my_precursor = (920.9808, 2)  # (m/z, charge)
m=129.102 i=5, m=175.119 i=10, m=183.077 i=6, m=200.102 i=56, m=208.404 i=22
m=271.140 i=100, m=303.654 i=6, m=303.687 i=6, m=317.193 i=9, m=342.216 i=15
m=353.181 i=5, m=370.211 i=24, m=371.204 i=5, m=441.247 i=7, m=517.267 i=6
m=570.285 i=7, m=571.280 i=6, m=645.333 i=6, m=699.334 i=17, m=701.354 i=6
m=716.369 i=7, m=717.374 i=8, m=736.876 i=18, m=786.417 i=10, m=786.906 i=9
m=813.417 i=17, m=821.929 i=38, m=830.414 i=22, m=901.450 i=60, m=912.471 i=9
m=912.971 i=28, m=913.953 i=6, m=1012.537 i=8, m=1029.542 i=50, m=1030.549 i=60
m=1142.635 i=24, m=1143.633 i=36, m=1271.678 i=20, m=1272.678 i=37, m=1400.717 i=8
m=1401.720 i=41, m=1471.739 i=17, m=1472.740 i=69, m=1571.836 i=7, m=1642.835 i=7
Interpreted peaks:
ion	m/z
y1	175.119
b2-NH3	183.077
b2	200.102
b3	271.140
y3	317.193
a4	342.216
b4-NH3	353.181
b4	370.211
b5	441.247
y5	517.267
b6	570.285
y6	645.333
b7	699.334
y7	716.369
y8	830.414
y9	901.450
p-NH3++	912.471
y10-NH3	1012.537
y10	1029.542
y10 isotope	1030.549
y11	1142.635
y12	1271.678
y13	1400.717
y14	1471.739
Sequences that fit:
  AQAVAEEIKANAQAEAAR | 99%
Modified residues: none; Explained intensity: 59%; Bond coverage: 14 of 17; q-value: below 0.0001

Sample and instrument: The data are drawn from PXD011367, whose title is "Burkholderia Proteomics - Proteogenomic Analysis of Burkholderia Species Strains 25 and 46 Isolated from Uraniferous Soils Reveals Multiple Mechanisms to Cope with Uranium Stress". The sample was prepared from Burkholderia sp. H5.7(2011). Experimental condition: strain: SRS-46; genome: SAMN08567954; material: cells; treatment: untreated (no uranium); dose: 0 µM uranium; time: 1 day; medium: 4 M medium with 0.04% yeast extract. The digest was prepared with trypsin. Instrument = Q Exactive.